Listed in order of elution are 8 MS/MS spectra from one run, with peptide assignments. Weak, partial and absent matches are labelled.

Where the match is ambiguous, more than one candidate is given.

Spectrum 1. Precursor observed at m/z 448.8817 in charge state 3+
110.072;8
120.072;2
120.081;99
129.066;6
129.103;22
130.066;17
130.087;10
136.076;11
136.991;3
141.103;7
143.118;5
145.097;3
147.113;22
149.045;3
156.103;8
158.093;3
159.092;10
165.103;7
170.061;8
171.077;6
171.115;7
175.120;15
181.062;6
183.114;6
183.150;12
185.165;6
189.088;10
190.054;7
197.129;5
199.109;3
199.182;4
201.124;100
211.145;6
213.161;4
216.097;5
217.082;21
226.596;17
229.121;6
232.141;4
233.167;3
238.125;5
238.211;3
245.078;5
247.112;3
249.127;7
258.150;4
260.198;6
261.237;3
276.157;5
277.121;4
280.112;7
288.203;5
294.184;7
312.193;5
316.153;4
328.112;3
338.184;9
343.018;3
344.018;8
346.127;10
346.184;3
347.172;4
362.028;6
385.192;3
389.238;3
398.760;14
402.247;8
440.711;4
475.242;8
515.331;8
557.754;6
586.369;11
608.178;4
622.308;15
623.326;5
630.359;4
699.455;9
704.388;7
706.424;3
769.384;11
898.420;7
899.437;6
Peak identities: y_1 +R (175.12), y_2 +Y (338.18), y_3 +H (475.24), y_3++ (238.13), y_4 +F (622.31), y_5 +F (769.38), y_5++ (385.19), y_6 +E (898.42), y_8++ +TD (557.75), b_2 +DI (229.12), y_1-NH3 (158.09), y_6-H2O++ (440.71), a_2 (201.12), int. TD-CO (189.09), int. TD (217.08), int. DE (245.08), int. EF-CO (249.13), int. EF (277.12), int. TDE (346.13), imm(H) (110.07), imm(F) (120.08), imm(Y) (136.08)
Putative peptide: DITDEFFHYR picked at isotope +2
Assignment confidence: 0.99

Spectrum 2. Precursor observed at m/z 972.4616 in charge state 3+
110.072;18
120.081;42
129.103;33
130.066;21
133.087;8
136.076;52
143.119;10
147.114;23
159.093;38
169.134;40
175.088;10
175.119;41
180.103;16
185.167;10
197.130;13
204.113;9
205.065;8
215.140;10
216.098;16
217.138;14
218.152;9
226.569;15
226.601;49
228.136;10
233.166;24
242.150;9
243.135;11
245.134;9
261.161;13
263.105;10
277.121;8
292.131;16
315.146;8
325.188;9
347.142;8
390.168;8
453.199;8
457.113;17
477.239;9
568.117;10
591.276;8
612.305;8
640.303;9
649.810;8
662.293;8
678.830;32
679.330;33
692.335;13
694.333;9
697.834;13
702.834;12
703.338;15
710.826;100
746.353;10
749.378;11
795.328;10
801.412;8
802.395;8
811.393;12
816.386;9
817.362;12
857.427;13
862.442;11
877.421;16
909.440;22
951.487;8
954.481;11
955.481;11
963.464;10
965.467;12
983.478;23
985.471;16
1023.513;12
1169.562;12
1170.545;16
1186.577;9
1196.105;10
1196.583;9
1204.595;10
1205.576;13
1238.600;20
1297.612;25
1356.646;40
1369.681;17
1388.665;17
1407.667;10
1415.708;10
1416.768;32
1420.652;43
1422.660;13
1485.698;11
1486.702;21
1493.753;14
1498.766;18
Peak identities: y_1 +R (175.12), y_6 (692.34), y_11++ (662.29), y_12 +P (1420.65), y_12++ (710.83), b_2 +TN (216.10), b_3 +M (347.14), b_7 (811.39), b_9 +TA (983.48), b_10 +W (1169.56), b_11 +Q (1297.61), b_12++ +P (697.83), b_13 +V (1493.75), y_12-CH4SO (1356.65), y_12-CH4SO++ (678.83), b_6-NH3 (679.33), b_9-H2O (965.47), b_11-H2O++ (640.30), int. QPV (325.19), int. PPEE (453.20), imm(H) (110.07), imm(F) (120.08), imm(W) (159.09)
Putative peptide: TNMLVHDTAWQPVPPEEFESSPVM[Oxidation]R picked at isotope +2
Assignment confidence: 0.85

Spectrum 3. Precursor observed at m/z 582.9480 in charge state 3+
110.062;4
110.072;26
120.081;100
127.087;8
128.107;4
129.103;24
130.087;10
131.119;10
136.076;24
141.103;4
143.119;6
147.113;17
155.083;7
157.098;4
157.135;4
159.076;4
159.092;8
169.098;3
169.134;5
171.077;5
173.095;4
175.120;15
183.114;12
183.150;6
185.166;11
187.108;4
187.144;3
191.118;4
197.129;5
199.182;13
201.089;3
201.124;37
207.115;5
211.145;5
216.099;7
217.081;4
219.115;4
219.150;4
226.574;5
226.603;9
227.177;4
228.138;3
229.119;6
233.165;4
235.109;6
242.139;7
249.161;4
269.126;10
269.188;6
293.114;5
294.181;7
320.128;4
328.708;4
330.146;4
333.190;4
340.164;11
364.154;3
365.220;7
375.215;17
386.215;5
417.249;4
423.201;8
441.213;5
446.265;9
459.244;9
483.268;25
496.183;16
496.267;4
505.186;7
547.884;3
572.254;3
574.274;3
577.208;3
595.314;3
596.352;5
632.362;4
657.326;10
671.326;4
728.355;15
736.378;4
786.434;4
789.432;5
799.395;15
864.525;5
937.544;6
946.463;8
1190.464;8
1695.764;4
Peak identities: y_1 +K (147.11), y_2 +F (294.18), y_3 +A (365.22), y_3++ (183.11), y_5 +YE (657.33), y_6 +A (728.36), y_7 +A (799.40), y_8 +F (946.46), b_2 +EV (229.12), y_1-H2O (129.10), y_1-NH3 (130.09), a_2 (201.12), int. PGN (269.13), int. PGNA (340.16), int. AYE (364.15), int. PGNAT (441.21), int. PGNATM (572.25), imm(F) (120.08), imm(Y) (136.08)
Putative peptide: EVPGNATMFAAYEAFK picked at isotope +1
Assignment confidence: 0.95

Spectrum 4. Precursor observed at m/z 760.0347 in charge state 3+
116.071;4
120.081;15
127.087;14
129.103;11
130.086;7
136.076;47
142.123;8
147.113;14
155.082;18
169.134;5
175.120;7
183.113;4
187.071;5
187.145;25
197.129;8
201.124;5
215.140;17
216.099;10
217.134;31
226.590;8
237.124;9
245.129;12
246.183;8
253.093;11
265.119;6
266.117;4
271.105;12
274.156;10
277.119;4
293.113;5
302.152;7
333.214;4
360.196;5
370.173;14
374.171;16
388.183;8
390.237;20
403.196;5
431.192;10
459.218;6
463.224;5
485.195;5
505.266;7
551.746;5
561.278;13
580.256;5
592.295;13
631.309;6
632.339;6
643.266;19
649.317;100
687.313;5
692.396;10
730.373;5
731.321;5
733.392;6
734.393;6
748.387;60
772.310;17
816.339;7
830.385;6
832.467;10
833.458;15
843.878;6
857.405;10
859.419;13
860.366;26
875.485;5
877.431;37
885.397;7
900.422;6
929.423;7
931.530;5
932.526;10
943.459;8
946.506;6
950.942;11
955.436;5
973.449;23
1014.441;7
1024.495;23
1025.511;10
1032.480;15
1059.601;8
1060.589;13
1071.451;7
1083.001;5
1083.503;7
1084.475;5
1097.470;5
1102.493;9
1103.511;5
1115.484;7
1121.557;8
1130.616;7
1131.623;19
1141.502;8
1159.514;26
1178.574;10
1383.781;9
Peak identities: y_1 +K (147.11), y_2 +V (246.18), y_3 +S (333.21), y_4 +G (390.24), y_5 +D (505.27), y_6 +S (592.30), y_7 +G (649.32), y_8 +V (748.39), y_9 +E (877.43), y_10 +F (1024.50), y_11 +P (1121.56), y_11++ (561.28), y_12 +G (1178.57), y_16++ (843.88), y_17++ +L (900.42), y_18++ +T (950.94), y_19++ +Y (1032.48), y_20++ +T (1083.00), b_2 +LT (215.14), y_1-H2O (129.10), y_1-NH3 (130.09), y_7-H2O (631.31), y_8-H2O (730.37), y_9-H2O (859.42), b_2-H2O (197.13), b_3-H2O (360.20), a_2 (187.15), int. GP-CO (127.09), int. GP (155.08), int. PF-CO (217.13), int. TY-CO (237.12), int. PF (245.13), int. TY (265.12), int. FE (277.12), int. GPF (302.15), int. PFE (374.17), int. GPFE (431.19), imm(F) (120.08), imm(Y) (136.08), y_20++ isotope (1083.50)
Putative peptide: LTYTLDEIEGPFEVGSDGSVK and a sodium ion in place of a proton (+21.982 Da), position not fixed by the fragments
Assignment confidence: 0.90

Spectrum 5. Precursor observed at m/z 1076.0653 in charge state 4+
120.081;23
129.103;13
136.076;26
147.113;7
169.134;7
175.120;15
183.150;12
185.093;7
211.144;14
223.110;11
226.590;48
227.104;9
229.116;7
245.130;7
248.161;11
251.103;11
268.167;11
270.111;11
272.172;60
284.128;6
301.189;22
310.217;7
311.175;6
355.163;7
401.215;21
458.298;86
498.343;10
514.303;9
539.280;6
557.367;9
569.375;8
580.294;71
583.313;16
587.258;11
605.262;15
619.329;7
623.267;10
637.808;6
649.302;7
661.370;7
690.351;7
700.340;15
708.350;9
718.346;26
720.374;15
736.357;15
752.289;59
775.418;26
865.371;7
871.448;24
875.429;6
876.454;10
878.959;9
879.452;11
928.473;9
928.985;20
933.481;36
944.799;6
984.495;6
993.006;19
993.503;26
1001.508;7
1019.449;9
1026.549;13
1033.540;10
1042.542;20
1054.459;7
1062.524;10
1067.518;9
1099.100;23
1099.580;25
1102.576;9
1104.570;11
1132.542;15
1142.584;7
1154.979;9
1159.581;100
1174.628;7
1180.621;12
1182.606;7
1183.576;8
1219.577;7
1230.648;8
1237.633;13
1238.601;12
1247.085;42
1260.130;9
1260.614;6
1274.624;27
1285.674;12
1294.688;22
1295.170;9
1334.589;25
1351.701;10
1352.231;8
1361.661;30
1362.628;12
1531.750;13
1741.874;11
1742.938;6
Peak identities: y_1 +K (147.11), y_2 +T (248.16), y_4 +PL (458.30), y_5 +V (557.37), y_9 (1001.51), y_10 +T (1102.58), b_16++ (878.96), b_17++ +V (928.47), b_17+++ (619.33), b_18++ +E (993.01), b_19++ +V (1042.54), b_20++ +L (1099.10), b_21++ +Y (1180.62), b_22++ +N (1237.63), y_1-H2O (129.10), y_9-NH3 (984.50), b_19-H2O++ (1033.54), b_23-NH3++ (1285.67), imm(F) (120.08), imm(Y) (136.08), b_18++ isotope (993.50)
Putative peptide: RAQEAVVN[Deamidated]GRPFSETLVEVLYNINEQLQTDDVDVPLTK
Assignment confidence: 0.70
Other candidates: RAQ[Deamidated]EAVVNGRPFSETLVEVLYNINEQLQTDDVDVPLTK [0.15]

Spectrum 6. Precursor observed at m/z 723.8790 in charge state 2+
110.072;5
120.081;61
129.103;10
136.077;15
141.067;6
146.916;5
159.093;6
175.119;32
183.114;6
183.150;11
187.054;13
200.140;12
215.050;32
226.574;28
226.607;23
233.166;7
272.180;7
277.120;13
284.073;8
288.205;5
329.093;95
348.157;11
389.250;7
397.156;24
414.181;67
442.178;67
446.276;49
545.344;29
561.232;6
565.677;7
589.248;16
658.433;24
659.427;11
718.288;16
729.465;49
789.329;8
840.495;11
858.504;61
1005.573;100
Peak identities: y_1 +R (175.12), y_2 +L (288.21), y_3 +T (389.25), y_4 +G (446.28), y_5 +V (545.34), y_6 +L (658.43), y_7 +A (729.47), y_8 +E (858.50), y_9 +F (1005.57), b_2 +C[Pyro-carbamidomethyl]A (215.05), b_3 +N (329.09), b_4 +I (442.18), b_5 +F (589.25), b_6 +E (718.29), b_7 +A (789.33), y_8-H2O (840.50), a_2 (187.05), a_4 (414.18), int. FE (277.12), int. FEA (348.16), imm(F) (120.08)
Putative peptide: C[Pyro-carbamidomethyl]ANIFEALVGTLR
Assignment confidence: 0.75

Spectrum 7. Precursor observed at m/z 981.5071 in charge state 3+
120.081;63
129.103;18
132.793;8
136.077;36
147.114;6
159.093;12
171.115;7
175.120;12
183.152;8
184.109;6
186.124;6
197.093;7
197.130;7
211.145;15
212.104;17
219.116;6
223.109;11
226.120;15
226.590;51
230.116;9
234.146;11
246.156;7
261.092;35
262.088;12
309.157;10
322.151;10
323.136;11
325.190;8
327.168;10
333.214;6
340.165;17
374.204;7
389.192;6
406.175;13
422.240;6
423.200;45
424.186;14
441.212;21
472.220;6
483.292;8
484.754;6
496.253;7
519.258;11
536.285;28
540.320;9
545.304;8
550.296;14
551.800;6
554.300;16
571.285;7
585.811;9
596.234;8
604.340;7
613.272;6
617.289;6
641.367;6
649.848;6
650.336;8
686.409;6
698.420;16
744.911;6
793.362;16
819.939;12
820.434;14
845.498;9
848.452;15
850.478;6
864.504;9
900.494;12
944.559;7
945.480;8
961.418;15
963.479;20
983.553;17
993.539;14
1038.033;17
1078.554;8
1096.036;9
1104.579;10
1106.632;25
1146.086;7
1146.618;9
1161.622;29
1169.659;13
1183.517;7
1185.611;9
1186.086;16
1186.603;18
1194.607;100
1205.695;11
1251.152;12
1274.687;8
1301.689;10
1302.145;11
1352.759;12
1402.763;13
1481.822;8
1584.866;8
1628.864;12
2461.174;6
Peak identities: y_1 +K (147.11), y_2 +S (234.15), y_3 +V (333.21), y_5 +RD (604.34), y_7 +FI (864.50), y_8 +E (993.54), y_9 +L (1106.63), y_10 +V (1205.70), y_11 +F (1352.76), y_12 +E (1481.82), y_13 +F (1628.86), y_15++ +NF (945.48), y_17++ +GQ (1038.03), y_19++ +TD (1146.09), y_20++ +P (1194.61), y_21++ +I (1251.15), y_22++ +T (1301.69), b_2 +NP (212.10), b_3 +Q (340.17), b_4 +T (441.21), b_5 +I (554.30), y_1-H2O (129.10), y_9-NH3++ (545.30), y_20-H2O++ (1185.61), y_20-NH3++ (1186.09), b_3-H2O (322.15), b_3-NH3 (323.14), b_4-H2O (423.20), b_4-NH3 (424.19), b_5-H2O (536.29), a_2 (184.11), int. IP-CO (183.15), int. IP (211.15), int. PQ (226.12), int. QT (230.12), int. PQT-H2O (309.16), int. PQT (327.17), imm(F) (120.08)
Putative peptide: NPQTIPTDGQNFFEFVLEFIRDVSK picked at isotope +1
Assignment confidence: 0.99

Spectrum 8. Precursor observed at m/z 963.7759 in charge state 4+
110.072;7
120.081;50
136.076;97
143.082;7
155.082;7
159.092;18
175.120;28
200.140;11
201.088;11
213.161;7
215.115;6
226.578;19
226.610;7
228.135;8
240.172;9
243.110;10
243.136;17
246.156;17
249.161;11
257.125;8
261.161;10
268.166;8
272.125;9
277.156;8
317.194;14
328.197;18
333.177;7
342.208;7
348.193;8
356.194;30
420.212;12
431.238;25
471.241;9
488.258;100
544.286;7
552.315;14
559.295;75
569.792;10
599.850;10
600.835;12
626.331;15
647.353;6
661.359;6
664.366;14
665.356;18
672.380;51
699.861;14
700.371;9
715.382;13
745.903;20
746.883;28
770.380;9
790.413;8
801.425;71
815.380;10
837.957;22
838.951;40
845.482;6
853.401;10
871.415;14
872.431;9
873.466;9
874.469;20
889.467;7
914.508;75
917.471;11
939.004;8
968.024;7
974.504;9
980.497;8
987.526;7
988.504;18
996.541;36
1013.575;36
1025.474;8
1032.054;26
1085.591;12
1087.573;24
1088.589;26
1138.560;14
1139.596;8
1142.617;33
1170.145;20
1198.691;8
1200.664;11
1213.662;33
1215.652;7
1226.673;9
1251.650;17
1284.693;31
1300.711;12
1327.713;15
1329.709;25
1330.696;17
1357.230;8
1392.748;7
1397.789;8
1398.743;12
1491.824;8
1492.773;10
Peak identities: y_3 +GEK (333.18), y_4 +S (420.21), y_12++ (647.35), y_17++ (968.02), y_18++ +G (996.54), y_19++ +A (1032.05), y_20++ +I (1088.59), y_21++ +Y (1170.15), y_22++ +L (1226.67), b_7 (871.42), b_9 +PG (1025.47), b_10 +I (1138.56), b_10++ (569.79), b_11 +L (1251.65), b_11++ (626.33), b_12 +F (1398.74), b_12++ (699.86), y_18-H2O++ (987.53), b_7-H2O (853.40), int. PGI (268.17), int. YIA (348.19), imm(H) (110.07), imm(F) (120.08), imm(Y) (136.08), imm(W) (159.09)
Putative peptide: HWGEFITPGILFLYIAGWIGWVGRSYLIAISGEK picked at isotope +2
Assignment confidence: 0.90

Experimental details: organism=Arabidopsis thaliana. Sample details: strain: Col-0; genotype: wild type; treatment: 15N metabolic labelling. Proteolytic enzyme: trypsin. Instrument and fragmentation method: Orbitrap Exploris 240, HCD.